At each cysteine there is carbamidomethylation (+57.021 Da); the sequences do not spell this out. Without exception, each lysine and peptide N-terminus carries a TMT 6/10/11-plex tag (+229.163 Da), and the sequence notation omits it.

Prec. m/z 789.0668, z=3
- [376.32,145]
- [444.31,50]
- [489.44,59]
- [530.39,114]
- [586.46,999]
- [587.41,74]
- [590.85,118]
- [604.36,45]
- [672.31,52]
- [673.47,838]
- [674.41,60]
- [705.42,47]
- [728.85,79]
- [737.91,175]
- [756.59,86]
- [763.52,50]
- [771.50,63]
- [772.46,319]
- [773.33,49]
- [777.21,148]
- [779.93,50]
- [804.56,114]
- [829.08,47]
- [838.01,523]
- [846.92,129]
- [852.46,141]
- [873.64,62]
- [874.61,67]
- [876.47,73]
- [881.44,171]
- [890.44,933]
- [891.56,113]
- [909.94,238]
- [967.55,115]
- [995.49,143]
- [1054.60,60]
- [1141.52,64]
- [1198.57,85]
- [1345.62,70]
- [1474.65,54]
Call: TICTFDSSGFESMSPIK
Estimated confidence: confident, 99%
Modifications: only the fixed ones | Chemical formula: C98[13C]8H167N21[15N]2O33S2 | Theoretical neutral mass: 2364.1747 Da | Precursor mass error: +1.6 ppm | Share of listed intensity explained: 85% | Cleavages seen: 15 of 16 | Protein's organism: Homo sapiens | Neutral mass: 2364.179 Da | Stretches of unproven order: T1-I2
Explained peaks: {"y1": 376.32, "y2": 489.44, "y3": 586.46, "y4": 673.47, "y5": 804.56, "y6": 891.56, "b2": 444.31, "b3": 604.36, "b4": 705.42, "b5": 852.46, "b6": 967.55, "b7": 1054.60, "b8": 1141.52, "b9": 1198.57, "b10": 1345.62, "b11": 1474.65, "b11^2": 737.91, "b13^2": 846.92, "b14^2": 890.44, "b16^2": 995.49, "y6-NH3": 874.61, "b9-H2O^2": 590.85, "b11-H2O^2": 728.85, "b12-H2O^2": 772.46, "b13-H2O^2": 838.01, "y14^2 or b14-H2O^2": 881.44, "y3 13C": 587.41, "y4 13C": 674.41}

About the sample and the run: The material is from Homo sapiens. Recorded for this sample: run type: fraction series; strain: Jurkat; material: cells; health: T-cell acute lymphoblastic leukemia cell line; time: 4 hours; tmt channels: vehicle (DMSO) x3, ALV1 1 µM, ALV2 1 µM; fraction: 7. Protein cleavage by trypsin. Measured on Orbitrap Fusion Lumos (CID). MS2 resolution: low (0.5 m/z tolerance).